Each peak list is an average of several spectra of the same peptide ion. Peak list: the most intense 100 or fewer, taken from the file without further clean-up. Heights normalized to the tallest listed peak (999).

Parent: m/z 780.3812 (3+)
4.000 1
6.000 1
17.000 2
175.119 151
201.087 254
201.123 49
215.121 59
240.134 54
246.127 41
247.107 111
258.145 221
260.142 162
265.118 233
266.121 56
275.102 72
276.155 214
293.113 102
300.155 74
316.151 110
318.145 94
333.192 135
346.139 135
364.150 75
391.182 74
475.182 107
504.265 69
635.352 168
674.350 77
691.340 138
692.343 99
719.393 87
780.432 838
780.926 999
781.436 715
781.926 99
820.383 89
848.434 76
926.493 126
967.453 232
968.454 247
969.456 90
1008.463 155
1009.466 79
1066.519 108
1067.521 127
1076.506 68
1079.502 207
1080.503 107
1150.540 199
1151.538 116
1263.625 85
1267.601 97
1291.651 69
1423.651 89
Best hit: MKSDLVELC(cam)LAAC(cam)ESKLDEK
Reliability: 99%
Not ruled out: none in contention
PTMs: carbamidomethylation on C9 and carbamidomethylation on C13 | Chemical formula: C97H167N25O35S3 | Calculated monoisotopic mass: 2338.1219 Da | Explained intensity: 27% | Source protein: Phosphoribosylamine--glycine ligase (purD, P15640) | Protein positions: 303-322 | Protein's organism: Escherichia coli | Residues the ladder does not order: M1-K2, S3-V6, E7-L8, S15-K16, E19-K20
Assigned peaks: y2-18 at 258.15 | b2 at 260.14 | y2 at 276.16 | int(SDL) at 316.15 | y3 at 391.18 | y4 at 504.27 | b6 at 674.35 | y6 at 719.39 | y7 at 848.43 | y8 at 1008.46 | y8 iso1 at 1009.47 | b9 at 1076.51 | y9 at 1079.50 | y9 iso1 at 1080.50 | y10 at 1150.54 | y10 iso1 at 1151.54 | y11 at 1263.63 | y12 at 1423.65

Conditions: Biological source: Escherichia coli. The fragmentation method was HCD.